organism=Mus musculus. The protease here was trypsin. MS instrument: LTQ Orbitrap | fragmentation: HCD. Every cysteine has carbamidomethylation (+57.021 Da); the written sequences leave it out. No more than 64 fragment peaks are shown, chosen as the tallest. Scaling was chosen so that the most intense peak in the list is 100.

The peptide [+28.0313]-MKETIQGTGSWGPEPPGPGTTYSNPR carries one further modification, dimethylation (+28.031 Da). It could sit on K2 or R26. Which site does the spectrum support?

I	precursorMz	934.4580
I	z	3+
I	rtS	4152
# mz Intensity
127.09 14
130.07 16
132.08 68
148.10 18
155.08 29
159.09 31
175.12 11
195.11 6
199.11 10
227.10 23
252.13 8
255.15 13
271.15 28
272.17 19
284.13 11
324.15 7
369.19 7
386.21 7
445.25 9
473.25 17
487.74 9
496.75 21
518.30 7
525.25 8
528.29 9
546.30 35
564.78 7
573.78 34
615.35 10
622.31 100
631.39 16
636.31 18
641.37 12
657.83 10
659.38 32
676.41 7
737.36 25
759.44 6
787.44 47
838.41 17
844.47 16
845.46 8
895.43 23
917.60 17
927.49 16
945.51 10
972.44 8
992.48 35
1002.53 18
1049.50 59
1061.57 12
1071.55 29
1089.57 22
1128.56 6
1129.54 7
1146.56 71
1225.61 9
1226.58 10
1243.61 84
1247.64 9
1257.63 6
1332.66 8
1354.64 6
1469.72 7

The residue carrying it is K2: [+28.0313]-MK[+28.0313]ETIQGTGSWGPEPPGPGTTYSNPR. The ion evidence from y12++ at 622.31, y11 at 1146.56 and y12 at 1243.61 matches a modified K2 and not a modification on R26.

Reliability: very likely
Annotation: GP-CO internal 127.09 | a1 132.08 | GP internal 155.08 | Imm-W 159.09 | y1 175.12 | PP internal 195.11 | PE-CO internal 199.11 | PE internal 227.10 | PPG internal 252.13 | y2-NH3 255.15 | y2 272.17 | GPE internal 284.13 | y3 386.21 | b3 445.25 | y4 473.25 | y9-H2O++ 487.74 | y9++ 496.75 | a4 518.30 | y10++ 525.25 | b4 546.30 | y11-H2O++ 564.78 | y11++ 573.78 | y12++ 622.31 | a5 631.39 | y5 636.31 | b5-H2O 641.37 | b12-H2O++ 657.83 | b5 659.38 | y6 737.36 | a6 759.44 | b6 787.44 | y7 838.41 | b7 844.47 | y8 895.43 | b8-H2O 927.49 | b8 945.51 | y9 992.48 | b9 1002.53 | y10 1049.50 | a10 1061.57 | b10-H2O 1071.55 | b10 1089.57 | y11-NH3 1129.54 | y11 1146.56 | y12-H2O 1225.61 | y12-NH3 1226.58 | y12 1243.61 | b11-H2O 1257.63 | b12 1332.66 | y13-H2O 1354.64 | y14 1469.72